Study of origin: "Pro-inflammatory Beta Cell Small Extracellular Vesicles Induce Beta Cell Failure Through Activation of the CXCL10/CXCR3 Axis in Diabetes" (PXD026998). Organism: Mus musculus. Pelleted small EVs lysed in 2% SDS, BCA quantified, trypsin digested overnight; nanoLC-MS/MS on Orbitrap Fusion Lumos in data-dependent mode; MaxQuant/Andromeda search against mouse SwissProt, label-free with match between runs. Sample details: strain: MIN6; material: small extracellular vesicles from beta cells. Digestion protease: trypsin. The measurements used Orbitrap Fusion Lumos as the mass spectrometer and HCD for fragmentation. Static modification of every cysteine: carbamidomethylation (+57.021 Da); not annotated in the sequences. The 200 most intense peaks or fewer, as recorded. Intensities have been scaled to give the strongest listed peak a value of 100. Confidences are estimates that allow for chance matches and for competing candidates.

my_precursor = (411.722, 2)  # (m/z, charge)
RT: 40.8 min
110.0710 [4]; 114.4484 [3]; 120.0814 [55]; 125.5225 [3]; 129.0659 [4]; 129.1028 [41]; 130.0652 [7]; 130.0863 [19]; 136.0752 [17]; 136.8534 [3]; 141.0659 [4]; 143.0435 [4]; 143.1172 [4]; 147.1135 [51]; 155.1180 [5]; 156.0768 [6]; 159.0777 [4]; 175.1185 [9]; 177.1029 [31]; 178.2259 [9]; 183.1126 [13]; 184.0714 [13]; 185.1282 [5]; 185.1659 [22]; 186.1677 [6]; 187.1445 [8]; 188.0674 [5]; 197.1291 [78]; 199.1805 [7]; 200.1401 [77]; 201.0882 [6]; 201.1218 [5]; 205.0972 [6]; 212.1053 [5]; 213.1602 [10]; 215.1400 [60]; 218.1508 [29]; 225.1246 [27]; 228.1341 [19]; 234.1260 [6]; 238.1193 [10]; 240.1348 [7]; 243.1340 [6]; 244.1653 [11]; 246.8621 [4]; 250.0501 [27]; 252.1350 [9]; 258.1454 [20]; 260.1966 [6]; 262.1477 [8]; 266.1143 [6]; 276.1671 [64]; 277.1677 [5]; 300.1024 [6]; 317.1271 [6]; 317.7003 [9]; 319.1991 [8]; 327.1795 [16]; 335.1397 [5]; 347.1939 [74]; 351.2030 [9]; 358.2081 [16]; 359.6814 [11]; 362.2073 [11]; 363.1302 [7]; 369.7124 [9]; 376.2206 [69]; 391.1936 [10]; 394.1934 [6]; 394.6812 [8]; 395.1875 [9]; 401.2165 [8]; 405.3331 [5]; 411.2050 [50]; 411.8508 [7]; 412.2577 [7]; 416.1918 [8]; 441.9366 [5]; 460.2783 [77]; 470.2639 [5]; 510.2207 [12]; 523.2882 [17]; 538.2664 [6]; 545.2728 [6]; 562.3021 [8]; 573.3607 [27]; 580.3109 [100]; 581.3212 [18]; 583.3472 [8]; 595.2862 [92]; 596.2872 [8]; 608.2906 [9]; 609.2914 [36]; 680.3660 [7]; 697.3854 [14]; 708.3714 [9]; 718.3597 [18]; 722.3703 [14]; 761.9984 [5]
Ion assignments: y1 +K = 147.11 | y2 +A = 218.15 | y3 +T = 319.20 | y4 +G = 376.22 | y5 +F = 523.29 | y5 2+ = 262.15 | y6 +G = 580.31 | b2 +EL = 243.13 | y1-H2O = 129.10 | y1-NH3 = 130.09 | y2-H2O = 200.14 | y2-NH3 = 201.12 | y4-H2O = 358.21 | y6-H2O = 562.30 | b2-H2O = 225.12 | a2 = 215.14 | imm(F) = 120.08
Plausible peptides:
1) ELGFGTAK: very high, 99%
PTMs: none | Calculated mass: 821.4283 Da | Bond coverage: 6 of 7 | Stretches of unproven order: E1-L2